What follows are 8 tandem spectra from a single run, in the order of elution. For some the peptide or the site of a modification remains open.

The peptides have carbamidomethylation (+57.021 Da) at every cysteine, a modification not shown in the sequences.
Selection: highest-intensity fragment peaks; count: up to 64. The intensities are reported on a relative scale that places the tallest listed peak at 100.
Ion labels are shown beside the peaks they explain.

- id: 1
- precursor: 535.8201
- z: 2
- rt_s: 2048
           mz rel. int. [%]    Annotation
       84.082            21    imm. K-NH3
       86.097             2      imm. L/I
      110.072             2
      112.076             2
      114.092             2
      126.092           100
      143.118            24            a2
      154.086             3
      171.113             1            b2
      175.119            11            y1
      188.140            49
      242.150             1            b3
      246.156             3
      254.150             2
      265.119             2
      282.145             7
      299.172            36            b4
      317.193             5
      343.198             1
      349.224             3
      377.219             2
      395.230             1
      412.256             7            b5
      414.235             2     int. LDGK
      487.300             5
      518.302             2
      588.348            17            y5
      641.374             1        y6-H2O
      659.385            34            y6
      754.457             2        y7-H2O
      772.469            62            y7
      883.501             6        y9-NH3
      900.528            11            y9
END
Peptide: IGAGLALDGKR
Estimated confidence: 60%
Other possibilities: nothing close

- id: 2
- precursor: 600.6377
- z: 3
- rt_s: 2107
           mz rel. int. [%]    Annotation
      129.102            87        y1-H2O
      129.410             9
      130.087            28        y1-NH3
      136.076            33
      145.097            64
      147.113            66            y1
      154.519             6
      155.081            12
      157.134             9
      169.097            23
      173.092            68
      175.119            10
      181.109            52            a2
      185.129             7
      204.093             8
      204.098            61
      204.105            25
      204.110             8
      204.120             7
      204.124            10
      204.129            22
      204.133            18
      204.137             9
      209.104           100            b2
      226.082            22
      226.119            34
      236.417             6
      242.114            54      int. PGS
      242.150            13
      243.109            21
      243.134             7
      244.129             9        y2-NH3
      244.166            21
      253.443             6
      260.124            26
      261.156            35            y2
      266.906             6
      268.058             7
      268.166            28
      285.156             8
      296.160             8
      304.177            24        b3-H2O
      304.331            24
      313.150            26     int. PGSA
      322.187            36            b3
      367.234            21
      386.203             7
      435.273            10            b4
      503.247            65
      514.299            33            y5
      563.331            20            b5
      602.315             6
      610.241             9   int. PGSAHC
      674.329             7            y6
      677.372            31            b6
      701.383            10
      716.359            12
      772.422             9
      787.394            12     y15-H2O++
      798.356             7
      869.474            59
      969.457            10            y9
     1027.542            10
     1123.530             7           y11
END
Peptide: HALLQNPGSAHCPGVNK
Estimated confidence: 99%
Other possibilities: nothing close
Order not shown by the fragments: H1-A2, P7-G8, S9-H11, P13-V15

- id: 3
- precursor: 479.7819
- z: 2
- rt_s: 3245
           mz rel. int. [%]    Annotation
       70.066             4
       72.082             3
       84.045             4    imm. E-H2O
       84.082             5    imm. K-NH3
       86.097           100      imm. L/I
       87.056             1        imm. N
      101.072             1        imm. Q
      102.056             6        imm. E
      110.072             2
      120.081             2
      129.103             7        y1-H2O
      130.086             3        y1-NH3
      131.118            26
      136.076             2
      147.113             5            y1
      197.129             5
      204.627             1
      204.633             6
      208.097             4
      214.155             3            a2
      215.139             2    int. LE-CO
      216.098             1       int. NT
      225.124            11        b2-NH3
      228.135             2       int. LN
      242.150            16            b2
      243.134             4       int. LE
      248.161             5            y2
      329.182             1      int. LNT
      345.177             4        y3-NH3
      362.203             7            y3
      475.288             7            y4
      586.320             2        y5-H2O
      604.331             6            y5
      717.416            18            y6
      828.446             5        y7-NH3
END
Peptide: LQLELNTK
Estimated confidence: 99%
Other possibilities: nothing close
Order not shown by the fragments: L1-Q2

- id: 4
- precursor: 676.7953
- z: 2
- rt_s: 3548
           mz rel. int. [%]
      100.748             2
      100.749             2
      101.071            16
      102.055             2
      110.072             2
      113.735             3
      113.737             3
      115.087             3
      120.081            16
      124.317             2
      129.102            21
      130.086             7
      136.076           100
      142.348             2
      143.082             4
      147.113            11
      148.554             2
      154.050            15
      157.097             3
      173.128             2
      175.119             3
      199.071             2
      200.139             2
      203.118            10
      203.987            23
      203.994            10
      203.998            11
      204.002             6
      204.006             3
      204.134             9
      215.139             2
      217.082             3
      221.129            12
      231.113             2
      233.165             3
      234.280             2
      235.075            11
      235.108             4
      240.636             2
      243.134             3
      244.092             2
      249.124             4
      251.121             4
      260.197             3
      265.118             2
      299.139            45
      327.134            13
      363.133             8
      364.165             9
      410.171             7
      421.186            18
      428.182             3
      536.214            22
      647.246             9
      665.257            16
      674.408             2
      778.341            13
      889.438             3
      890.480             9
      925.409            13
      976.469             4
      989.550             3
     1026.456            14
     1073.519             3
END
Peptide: not identified

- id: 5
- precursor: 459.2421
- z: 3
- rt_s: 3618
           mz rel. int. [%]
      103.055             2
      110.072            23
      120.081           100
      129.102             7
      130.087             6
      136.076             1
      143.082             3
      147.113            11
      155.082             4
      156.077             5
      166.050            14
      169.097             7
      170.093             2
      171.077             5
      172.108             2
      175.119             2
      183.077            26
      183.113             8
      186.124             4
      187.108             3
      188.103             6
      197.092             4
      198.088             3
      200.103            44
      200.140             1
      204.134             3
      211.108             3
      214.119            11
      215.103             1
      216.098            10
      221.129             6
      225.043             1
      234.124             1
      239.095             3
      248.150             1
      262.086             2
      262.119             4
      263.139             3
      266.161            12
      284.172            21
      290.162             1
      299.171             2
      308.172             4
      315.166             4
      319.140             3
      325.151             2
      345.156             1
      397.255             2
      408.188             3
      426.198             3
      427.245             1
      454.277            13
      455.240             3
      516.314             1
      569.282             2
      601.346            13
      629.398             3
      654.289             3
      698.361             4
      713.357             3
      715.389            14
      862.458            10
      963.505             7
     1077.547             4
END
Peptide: none found

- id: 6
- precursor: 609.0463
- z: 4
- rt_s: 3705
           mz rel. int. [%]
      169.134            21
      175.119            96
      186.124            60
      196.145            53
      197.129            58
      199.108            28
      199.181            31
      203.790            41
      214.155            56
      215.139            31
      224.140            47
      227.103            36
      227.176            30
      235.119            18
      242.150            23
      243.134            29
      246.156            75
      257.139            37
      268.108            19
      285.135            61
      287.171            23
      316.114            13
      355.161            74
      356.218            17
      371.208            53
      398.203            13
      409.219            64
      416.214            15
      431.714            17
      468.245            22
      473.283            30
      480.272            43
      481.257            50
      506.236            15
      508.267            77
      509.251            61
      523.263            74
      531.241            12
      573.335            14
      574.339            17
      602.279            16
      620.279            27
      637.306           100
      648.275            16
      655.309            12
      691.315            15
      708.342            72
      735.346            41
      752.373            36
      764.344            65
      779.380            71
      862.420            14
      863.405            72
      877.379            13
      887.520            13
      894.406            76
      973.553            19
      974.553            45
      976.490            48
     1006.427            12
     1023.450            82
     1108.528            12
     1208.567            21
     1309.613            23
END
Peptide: unassigned

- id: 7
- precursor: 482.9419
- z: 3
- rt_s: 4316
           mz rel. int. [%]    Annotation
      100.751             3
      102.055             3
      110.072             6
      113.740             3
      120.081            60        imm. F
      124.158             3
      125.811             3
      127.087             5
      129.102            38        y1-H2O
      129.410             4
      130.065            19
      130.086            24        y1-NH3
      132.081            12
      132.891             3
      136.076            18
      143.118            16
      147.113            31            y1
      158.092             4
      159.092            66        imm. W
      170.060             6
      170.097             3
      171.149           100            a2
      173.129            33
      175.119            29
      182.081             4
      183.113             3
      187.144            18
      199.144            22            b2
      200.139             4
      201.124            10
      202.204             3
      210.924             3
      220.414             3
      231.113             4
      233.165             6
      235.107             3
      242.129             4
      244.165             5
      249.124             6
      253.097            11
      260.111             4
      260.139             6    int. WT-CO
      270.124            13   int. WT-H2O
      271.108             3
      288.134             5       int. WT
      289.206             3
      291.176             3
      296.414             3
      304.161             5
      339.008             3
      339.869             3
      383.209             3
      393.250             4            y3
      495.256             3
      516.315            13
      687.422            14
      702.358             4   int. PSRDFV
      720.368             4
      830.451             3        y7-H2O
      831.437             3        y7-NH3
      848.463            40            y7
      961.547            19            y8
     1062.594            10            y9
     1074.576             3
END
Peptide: VVWTLPSRDFVK
Estimated confidence: 95%
Other possibilities: nothing close
Order not shown by the fragments: P6-D9, F10-V11

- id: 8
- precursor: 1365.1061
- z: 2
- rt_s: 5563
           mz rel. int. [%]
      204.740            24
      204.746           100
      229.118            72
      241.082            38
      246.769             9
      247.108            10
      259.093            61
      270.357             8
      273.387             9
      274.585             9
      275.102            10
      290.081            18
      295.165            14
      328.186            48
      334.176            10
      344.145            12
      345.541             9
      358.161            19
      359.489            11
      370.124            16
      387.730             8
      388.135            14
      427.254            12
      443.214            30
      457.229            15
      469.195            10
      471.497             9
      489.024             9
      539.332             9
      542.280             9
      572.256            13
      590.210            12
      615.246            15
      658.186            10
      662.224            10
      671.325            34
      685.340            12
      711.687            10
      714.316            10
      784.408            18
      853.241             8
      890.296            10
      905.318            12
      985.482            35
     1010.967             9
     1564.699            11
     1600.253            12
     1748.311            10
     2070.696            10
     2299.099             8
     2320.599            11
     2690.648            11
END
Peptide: no confident match

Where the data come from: Cleavage enzyme: trypsin. MS/MS acquired on Q Exactive.